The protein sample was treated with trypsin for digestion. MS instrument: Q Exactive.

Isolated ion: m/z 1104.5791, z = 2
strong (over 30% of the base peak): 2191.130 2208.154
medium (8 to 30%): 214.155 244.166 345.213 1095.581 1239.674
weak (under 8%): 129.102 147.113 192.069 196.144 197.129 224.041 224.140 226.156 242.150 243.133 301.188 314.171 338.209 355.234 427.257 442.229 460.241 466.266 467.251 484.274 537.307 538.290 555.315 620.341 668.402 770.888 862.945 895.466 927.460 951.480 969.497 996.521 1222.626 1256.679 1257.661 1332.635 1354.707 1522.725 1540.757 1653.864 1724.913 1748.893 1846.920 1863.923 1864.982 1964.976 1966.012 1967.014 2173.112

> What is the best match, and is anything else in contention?
1. QILEAIGEDPNREGLLDTPK: 99%

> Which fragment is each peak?
129.102 y1-H2O | 147.113 y1 | 214.155 a2 | 224.140 b2-H2O | 226.156 y2-H2O | 242.150 b2 | 243.133 internal LE | 244.166 y2 | 314.171 internal LEA | 338.209 b3-NH3 | 345.213 y3 | 355.234 b3 | 427.257 internal ILEA | 442.229 y4-H2O | 460.241 y4 | 466.266 b4-H2O | 467.251 b4-NH3 | 484.274 b4 | 537.307 b5-H2O | 538.290 b5-NH3 | 555.315 b5 | 620.341 y11^2 | 668.402 b6 | 770.888 y14^2 | 862.945 y16^2 | 927.460 y17^2 | 951.480 b9-H2O | 969.497 b9 | 1095.581 precursor-H2O^2 | 1222.626 y11-NH3 | 1239.674 y11 | 1354.707 y12 | 1522.725 b14 | 1540.757 y14 | 1653.864 y15 | 1724.913 y16 | 1748.893 b16 | 1846.920 b17-NH3 | 1863.923 b17 | 1964.976 b18 | 1967.014 y18 | 2208.154 precursor

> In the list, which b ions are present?
b2, b3, b4, b5, b6, b9, b14, b16, b17 and b18.